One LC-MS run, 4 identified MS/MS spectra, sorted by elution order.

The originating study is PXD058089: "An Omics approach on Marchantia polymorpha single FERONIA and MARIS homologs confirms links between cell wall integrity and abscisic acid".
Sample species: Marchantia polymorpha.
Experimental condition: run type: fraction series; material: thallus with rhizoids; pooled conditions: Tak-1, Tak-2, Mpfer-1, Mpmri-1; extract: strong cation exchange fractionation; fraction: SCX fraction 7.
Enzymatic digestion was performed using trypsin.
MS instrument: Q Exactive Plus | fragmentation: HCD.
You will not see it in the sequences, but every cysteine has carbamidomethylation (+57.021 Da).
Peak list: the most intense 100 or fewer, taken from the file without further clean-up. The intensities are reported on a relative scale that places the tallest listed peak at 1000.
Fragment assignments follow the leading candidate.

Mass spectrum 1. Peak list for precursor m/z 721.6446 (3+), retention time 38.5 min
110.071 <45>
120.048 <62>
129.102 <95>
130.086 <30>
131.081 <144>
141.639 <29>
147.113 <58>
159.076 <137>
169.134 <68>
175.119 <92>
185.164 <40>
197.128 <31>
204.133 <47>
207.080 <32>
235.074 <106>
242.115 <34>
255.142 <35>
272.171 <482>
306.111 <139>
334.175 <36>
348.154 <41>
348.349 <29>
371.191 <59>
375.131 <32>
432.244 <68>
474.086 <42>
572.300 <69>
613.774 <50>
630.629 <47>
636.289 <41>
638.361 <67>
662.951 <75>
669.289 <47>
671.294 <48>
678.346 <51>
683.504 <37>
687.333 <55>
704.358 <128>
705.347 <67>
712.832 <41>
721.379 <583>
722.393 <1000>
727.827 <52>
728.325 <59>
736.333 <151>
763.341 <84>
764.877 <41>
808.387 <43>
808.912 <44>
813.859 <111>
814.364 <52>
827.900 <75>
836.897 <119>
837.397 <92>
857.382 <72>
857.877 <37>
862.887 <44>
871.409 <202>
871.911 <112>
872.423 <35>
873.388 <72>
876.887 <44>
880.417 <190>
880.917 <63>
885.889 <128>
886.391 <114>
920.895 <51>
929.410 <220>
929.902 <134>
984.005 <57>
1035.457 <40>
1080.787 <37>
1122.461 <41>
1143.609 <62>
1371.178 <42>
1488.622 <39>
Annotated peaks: y1 175.12, y2 272.17, y6 736.33, y7 873.39, y10++ 613.77, y11++ 671.29, y12++ 727.83, y13++ 763.34, y14++ 813.86, y15++ 857.38, y16++ 885.89, y17++ 929.41, b2 159.08, b3 306.11, b17++ 862.89, y2-NH3 255.14, y6-H3PO4 638.36, y14-H3PO4++ 764.88, y15-H3PO4++ 808.39, y16-H3PO4++ 836.90, y16-H2O++ 876.89, y17-H3PO4++ 880.42, y17-NH3++ 920.90, b3-CH4SO 242.12, b4-H2O 375.13, a2 131.08, internal-M[+15.9949]S-CO 207.08, internal-M[+15.9949]S 235.07, imm. H 110.07, y12++ isotope 728.33, y14++ isotope 814.36, y16-H3PO4++ isotope 837.40, y15++ isotope 857.88, y17-H3PO4++ isotope 880.92, y16++ isotope 886.39
Candidate: SAM[+15.9949]SGSTALDESHHPLSS[+79.9663]PR
Probability correct: 0.95
Other possibilities: SAM[+15.9949]SGSTALDESHHPLS[+79.9663]SPR - 0.05
These differ only in where the modification sits.
Formula: C84H136N27O36PS
Theoretical neutral mass: 2161.9100 Da
Source protein: PX domain-containing protein (AXG93_115s1410, A0A176W754)
Protein positions: 41-60
Protein's organism: Marchantia polymorpha

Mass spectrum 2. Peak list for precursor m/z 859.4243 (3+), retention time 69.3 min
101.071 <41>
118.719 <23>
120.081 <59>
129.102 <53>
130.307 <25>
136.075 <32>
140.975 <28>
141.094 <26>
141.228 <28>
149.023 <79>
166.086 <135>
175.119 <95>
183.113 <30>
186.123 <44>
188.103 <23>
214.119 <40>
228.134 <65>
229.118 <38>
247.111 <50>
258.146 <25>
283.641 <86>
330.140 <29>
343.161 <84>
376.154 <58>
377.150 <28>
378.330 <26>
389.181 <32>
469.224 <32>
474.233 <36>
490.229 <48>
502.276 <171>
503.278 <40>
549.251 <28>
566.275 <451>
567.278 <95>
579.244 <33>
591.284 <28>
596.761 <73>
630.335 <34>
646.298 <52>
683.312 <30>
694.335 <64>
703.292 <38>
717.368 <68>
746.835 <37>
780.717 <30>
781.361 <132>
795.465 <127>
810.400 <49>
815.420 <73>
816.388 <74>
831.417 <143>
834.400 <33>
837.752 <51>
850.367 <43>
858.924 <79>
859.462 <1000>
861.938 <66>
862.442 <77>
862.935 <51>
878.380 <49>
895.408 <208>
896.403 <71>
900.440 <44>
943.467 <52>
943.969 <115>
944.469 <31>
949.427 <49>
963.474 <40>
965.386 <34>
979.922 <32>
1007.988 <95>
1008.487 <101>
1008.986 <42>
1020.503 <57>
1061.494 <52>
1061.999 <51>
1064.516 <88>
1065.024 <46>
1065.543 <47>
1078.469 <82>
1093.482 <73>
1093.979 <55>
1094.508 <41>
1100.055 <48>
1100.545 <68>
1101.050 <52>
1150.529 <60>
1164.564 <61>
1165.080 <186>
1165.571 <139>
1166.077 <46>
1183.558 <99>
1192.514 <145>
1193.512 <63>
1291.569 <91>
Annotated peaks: y1 175.12, y3++ 188.10, y7 815.42, y8 943.47, y15++ 861.94, y17++ 1007.99, y18++ 1064.52, y19++ 1100.06, y20++ 1164.56, b2 247.11, b3 376.15, b8 949.43, b14++ 816.39, b2-CH4SO 183.11, imm. Q 101.07, imm. Y 136.08, y15++ isotope 862.44, y8 isotope 944.47, y17++ isotope 1008.49, y17++ 2nd isotope 1008.99, y18++ isotope 1065.02
Candidate: VM[+15.9949]EALEYPRPVQDSQPEITEAR selected as M+2
Probability correct: 0.90
Formula: C110H176N30O39S
Theoretical neutral mass: 2573.2432 Da

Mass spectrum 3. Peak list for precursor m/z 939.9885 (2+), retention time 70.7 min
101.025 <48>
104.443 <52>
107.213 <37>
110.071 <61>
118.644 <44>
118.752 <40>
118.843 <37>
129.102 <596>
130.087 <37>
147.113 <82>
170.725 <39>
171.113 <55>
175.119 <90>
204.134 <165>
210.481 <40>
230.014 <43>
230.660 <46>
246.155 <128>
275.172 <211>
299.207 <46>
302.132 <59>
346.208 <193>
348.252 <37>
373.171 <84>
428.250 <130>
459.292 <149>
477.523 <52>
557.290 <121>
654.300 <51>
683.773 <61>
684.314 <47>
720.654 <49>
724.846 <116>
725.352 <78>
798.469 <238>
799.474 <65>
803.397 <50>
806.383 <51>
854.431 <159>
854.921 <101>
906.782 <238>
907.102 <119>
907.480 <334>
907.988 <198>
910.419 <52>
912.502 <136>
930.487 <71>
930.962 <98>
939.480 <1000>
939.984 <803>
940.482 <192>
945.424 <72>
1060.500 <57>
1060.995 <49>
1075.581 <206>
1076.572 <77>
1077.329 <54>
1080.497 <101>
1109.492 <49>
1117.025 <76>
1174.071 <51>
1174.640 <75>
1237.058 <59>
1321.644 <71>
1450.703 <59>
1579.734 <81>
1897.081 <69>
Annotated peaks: y1 147.11, y2 204.13, y3 275.17, y4 346.21, y5 459.29, y8 798.47, y9 912.50, y10 1075.58, y11 1174.64, y13 1450.70, y15++ 854.43, b2 171.11, b3 299.21, b4 428.25, b5 557.29, b7 803.40, b9 1080.50, y1-H2O 129.10, y1-NH3 130.09, p-H2O++ 930.49, p-NH3++ 930.96, p++ 939.48, y8 isotope 799.47, p++ isotope 939.98, p++ 2nd isotope 940.48
Candidate: GLKEEM[+15.9949]VYNPELLAAGK selected as M+1
Probability correct: 0.99
Formula: C83H136N20O27S
Theoretical neutral mass: 1876.9605 Da
Source protein: GIY-YIG domain-containing protein (AXG93_4295s1590, A0A176WC33)
Protein positions: 227-243
Protein's organism: Marchantia polymorpha

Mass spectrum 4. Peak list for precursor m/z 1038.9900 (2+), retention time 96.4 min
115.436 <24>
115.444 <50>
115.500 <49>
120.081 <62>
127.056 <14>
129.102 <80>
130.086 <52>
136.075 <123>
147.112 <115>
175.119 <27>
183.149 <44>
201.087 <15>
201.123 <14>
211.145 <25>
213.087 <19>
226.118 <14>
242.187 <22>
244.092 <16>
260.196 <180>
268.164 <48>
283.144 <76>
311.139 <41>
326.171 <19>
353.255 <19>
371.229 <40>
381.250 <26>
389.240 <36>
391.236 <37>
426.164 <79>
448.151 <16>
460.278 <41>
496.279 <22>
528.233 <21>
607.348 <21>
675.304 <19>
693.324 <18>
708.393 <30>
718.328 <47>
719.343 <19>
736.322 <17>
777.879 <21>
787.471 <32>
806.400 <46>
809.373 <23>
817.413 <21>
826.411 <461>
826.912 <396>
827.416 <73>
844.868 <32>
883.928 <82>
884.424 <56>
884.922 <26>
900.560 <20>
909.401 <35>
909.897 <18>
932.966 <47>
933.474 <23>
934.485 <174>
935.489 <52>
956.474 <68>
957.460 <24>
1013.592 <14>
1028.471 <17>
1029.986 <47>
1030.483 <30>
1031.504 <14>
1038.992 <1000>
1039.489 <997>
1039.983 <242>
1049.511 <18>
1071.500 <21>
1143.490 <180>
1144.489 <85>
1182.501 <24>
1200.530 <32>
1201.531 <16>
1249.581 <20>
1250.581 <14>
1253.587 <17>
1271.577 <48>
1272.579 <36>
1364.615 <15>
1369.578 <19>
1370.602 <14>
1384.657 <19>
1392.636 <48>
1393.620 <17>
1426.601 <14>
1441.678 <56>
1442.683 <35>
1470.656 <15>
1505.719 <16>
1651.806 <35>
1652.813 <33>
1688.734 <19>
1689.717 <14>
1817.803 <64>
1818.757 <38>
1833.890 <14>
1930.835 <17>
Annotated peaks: y1 147.11, y2 260.20, y3 389.24, y4 460.28, y5 607.35, y6 708.39, y8 934.49, y9 1049.51, y10 1200.53, y11 1271.58, y12 1384.66, y13 1441.68, y14++ 777.88, y15 1651.81, y15++ 826.41, y16++ 883.93, y17++ 957.46, b2 311.14, b3 426.16, b6 693.32, b7 806.40, b9 1028.47, b10 1143.49, b12 1369.58, b13 1470.66, b15 1688.73, b16 1817.80, b17 1930.84, y1-H2O 129.10, y1-NH3 130.09, y2-H2O 242.19, y3-H2O 371.23, y9-H2O 1031.50, y11-H2O 1253.59, y15-H2O++ 817.41, b6-H2O 675.30, a2 283.14, p-H2O++ 1029.99, p++ 1038.99, internal-PL-CO 183.15, internal-AE 201.09, internal-PL 211.15, internal-DP 213.09, internal-PLG 268.16, internal-DPL 326.17, internal-PLGL 381.25, imm. F 120.08, imm. Y 136.08, y15++ isotope 826.91, y15++ 2nd isotope 827.42, y16++ isotope 884.42, y16++ 2nd isotope 884.92, y8 isotope 935.49, p-H2O++ isotope 1030.48, p++ isotope 1039.49, p++ 2nd isotope 1039.98, b10 isotope 1144.49, y10 isotope 1201.53, y11 isotope 1272.58, y13 isotope 1442.68, y15 isotope 1652.81
Candidate: YFDPLGLAEDPETFAELK and a sodium ion in place of a proton (+21.982 Da), position not fixed by the fragments
Probability correct: 0.90